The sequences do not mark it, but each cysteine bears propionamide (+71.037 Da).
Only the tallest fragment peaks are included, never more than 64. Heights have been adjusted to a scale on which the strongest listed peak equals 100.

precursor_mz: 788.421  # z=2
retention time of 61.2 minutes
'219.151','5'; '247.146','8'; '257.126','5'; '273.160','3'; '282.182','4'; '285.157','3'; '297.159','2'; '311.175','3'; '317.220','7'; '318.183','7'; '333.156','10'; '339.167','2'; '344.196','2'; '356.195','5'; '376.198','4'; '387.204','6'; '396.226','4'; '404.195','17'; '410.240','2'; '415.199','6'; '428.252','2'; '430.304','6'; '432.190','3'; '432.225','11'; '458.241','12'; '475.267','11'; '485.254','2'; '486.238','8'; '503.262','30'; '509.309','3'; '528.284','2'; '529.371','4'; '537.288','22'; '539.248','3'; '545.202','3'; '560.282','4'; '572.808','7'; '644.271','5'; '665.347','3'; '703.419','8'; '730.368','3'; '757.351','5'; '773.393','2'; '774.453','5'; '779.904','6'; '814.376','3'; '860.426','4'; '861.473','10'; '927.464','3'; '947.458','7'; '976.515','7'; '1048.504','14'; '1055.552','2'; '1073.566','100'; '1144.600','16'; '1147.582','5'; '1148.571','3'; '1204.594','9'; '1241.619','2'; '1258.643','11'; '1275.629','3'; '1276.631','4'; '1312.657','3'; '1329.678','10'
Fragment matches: {"y3": 317.22, "y4": 430.30, "y5": 529.37, "y6": 703.42, "y7": 774.45, "y8": 861.47, "y9": 976.52, "y10": 1073.57, "y10^2": 537.29, "y11": 1144.60, "y11^2": 572.81, "y12": 1258.64, "y13": 1329.68, "y13^2": 665.35, "b2": 247.15, "b3": 318.18, "b4": 432.23, "b5": 503.26, "y10-18": 1055.55, "y10-18^2": 528.28, "y13-17": 1312.66, "y14-17^2": 730.37, "b4-17": 415.20, "b5-18": 485.25, "b5-17": 486.24, "b12-18": 1241.62, "a2": 219.15, "a5": 475.27, "precursor-17^2": 779.90, "int. ANA": 257.13, "int. FAN": 333.16, "int. CVI": 387.20, "int. FANA": 404.20, "int. SACV": 432.19, "int. ACVI": 458.24, "int. PDSAC": 545.20, "int. PDSACV": 644.27}
Candidates:
1. VFANAPDSACVIGLK | 0.99
Modifications: only the fixed ones; Share of listed intensity explained: 78%; Backbone bonds with an ion: 11 of 14; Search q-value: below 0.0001; Protein: ATP-dependent 6-phosphofructokinase, liver type (PFKL, P17858); Location: 699-713; Stretches of unproven order: V1-F2, G13-K15

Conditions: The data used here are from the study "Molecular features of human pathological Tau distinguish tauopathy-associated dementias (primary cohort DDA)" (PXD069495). In terms of species, the sample is from Homo sapiens. Conditions of this sample: material: cerebral cortex; clinical group: chronic traumatic encephalopathy; extract: sarkosyl-insoluble fraction. Protease for the digest: trypsin. Instrument used: timsTOF Pro.